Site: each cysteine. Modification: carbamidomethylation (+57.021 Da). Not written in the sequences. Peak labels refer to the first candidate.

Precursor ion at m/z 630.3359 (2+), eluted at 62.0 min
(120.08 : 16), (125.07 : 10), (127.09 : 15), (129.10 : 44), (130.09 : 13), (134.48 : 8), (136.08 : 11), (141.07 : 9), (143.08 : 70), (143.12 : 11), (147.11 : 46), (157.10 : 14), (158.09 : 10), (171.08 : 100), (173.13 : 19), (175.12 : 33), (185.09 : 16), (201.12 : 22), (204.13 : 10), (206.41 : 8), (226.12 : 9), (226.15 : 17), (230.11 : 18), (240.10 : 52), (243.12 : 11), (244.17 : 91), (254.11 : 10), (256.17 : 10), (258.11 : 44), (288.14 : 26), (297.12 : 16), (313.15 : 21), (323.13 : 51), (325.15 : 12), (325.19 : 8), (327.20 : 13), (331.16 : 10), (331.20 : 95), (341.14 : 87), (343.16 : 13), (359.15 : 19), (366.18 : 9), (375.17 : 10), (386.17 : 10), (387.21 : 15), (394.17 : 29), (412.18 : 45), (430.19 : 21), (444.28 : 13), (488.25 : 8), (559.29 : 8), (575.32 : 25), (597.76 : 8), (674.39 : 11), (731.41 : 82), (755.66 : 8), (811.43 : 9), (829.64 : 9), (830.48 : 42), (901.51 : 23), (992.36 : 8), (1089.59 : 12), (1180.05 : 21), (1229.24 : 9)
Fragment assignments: {"147.11": "y1 +K", "244.17": "y2 +P", "331.20": "y3 +S", "444.28": "y4 +I", "575.32": "y5 +M", "674.39": "y6 +V", "731.41": "y7 +G", "830.48": "y8 +V", "901.51": "y9 +A", "1089.59": "y11 +ST", "171.08": "b2 +(+26.02)-SG", "258.11": "b3 +S", "359.15": "b4 +T", "430.19": "b5 +A", "129.10": "y1-18", "130.09": "y1-17", "226.15": "y2-18", "240.10": "b3-18", "341.14": "b4-18", "412.18": "b5-18", "143.08": "a2", "230.11": "a3", "331.16": "a4", "157.10": "int VG", "173.13": "int IS-28", "185.09": "int SP", "201.12": "int IS", "256.17": "int VGV", "288.14": "int GVM", "327.20": "int AVGV", "387.21": "int VGVM"}
Ranked matches:
- (+26.02)-SGSTAVGVMISPK (90%)
PTMs: an acetaldehyde adduct on the N-terminus
Precursor error: -1.5 ppm
Explained intensity: 72%
Backbone bonds with an ion: 11 of 12
Organism: Homo sapiens
Neutral mass: 1258.657 Da
Stretches of unproven order: S1-G2

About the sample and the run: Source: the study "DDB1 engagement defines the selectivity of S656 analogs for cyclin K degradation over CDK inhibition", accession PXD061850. This sample is of Homo sapiens origin. Recorded for this sample: strain: OCI-AML5; material: cells. Proteins were proteolysed with trypsin. Instrument = Q Exactive HF; fragmentation = HCD.